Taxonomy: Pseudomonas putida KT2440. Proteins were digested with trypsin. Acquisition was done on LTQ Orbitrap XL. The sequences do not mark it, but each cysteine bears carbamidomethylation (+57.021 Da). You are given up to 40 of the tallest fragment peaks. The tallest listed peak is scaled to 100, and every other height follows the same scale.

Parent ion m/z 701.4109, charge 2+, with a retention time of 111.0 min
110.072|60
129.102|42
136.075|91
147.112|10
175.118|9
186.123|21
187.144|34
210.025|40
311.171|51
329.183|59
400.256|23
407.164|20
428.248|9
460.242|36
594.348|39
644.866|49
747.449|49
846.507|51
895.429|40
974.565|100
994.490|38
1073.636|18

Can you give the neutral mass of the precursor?
1400.807 Da = 2 × (m/z − 1.00728).

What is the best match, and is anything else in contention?
ITNVQVIMKVEK (confidence 99%)

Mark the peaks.
147.11 (y1); 747.45 (y6); 846.51 (y7); 974.57 (y8); 1073.64 (y9); 594.35 (y10++); 644.87 (y11++); 329.18 (b3); 428.25 (b4); 129.10 (y1-H2O); 311.17 (b3-H2O); 187.14 (a2); 400.26 (a4)

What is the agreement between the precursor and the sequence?
The m/z calculates to 701.4103, so the error is +0.8 ppm.

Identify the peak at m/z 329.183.
That's b3 at m/z 329.183, in other words the first 3 residues (ITN), charge 1+.

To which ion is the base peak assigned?
m/z 974.565 is assigned as y8, that is, the last 8 residues (QVIMKVEK), charge 1+.